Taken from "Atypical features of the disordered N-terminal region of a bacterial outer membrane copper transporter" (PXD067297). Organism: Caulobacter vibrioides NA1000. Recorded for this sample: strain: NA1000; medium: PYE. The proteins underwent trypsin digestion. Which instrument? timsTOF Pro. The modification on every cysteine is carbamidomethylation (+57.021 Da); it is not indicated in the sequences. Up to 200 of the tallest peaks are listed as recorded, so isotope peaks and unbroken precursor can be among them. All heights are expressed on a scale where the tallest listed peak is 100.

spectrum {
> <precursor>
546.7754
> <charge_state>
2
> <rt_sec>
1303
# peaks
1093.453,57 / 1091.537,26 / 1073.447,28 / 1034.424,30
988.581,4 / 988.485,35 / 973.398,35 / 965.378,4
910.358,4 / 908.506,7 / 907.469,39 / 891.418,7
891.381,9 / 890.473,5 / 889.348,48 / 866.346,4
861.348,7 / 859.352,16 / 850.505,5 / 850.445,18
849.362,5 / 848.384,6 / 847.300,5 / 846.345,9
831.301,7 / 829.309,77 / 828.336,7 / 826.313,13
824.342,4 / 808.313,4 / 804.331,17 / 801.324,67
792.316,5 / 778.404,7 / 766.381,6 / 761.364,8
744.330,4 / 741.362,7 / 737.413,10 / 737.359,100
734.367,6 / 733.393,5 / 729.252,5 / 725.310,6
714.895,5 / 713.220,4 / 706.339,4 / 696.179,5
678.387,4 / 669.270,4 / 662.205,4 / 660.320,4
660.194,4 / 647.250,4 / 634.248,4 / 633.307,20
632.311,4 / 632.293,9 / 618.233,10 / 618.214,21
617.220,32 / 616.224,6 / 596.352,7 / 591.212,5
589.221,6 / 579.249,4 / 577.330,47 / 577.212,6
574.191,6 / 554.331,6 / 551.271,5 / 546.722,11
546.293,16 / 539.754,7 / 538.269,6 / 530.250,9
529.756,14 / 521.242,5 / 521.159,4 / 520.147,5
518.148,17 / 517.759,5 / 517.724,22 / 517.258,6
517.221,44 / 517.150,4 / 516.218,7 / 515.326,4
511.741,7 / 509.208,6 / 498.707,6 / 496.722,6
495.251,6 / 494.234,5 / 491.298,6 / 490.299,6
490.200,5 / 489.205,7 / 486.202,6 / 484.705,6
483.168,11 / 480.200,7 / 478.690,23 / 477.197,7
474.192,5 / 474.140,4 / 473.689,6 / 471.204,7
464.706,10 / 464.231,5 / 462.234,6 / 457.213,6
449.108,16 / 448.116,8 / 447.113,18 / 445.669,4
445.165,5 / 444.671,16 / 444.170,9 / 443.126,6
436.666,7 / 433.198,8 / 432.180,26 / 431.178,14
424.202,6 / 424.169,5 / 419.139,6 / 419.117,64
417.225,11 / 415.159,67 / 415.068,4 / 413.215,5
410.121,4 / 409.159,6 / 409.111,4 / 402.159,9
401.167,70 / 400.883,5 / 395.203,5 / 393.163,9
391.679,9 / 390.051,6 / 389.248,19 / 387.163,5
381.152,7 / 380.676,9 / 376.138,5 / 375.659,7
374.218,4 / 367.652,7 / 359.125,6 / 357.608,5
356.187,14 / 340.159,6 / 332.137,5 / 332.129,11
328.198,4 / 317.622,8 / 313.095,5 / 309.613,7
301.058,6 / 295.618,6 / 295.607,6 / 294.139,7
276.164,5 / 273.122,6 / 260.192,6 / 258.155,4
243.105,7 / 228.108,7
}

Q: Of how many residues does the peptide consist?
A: A total of 10 residues.

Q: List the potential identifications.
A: NAGICSTITR
Estimated probability: 99%

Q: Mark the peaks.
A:
m/z 243.105: b3+
m/z 258.155: y2-H2O+
m/z 276.164: y2+
m/z 328.198: a4+
m/z 356.187: b4+
m/z 389.248: y3+
m/z 490.299: y4+
m/z 516.218: b5+
m/z 538.269: p-NH3++
m/z 577.330: y5+
m/z 737.359: y6+
m/z 850.445: y7+
m/z 907.469: y8+

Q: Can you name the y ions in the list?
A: y2, y3, y4, y5, y6, y7 and y8.

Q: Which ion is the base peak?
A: m/z: 737.359 | Ion: y6+ | Description: the last 6 residues (CSTITR), charge 1+